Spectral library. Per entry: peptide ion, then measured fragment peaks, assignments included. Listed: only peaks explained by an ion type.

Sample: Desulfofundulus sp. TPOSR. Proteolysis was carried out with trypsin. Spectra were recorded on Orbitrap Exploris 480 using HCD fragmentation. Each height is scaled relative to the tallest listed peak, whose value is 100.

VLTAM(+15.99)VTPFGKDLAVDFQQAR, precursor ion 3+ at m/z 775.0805
101.071	37	Imm-Q
120.081	82	Imm-F
185.165	100	a2
213.161	55	b2
649.344	57	y5
764.372	86	y6
846.946	52	y15++
863.442	71	y7
934.480	64	y8
1005.518	32	y18++
1024.037	34	y19-CH4SO++
1047.557	31	y9
1056.048	51	y19++
1162.590	36	y10
1591.828	30	y14
Match probability: 99%

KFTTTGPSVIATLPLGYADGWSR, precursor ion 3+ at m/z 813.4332
120.082	9	Imm-F
136.076	12	Imm-Y
175.120	6	y1
183.149	12	LP-CO internal
211.146	6	LP internal
268.166	14	PLG internal
451.244	8	b9-H2O++
460.252	5	b9++
505.252	15	y4
561.276	24	y10++
593.831	6	b12-H2O++
620.283	6	y5
691.318	10	y6
820.423	5	b8
854.383	10	y7
901.490	5	b9-H2O
911.409	30	y8
919.495	28	b9
1024.482	13	y9
1032.581	8	b10
1121.545	100	y10
1186.650	15	b12-H2O
1204.650	8	b12
1299.736	5	b13-H2O
1317.743	8	b13
Match probability: 99%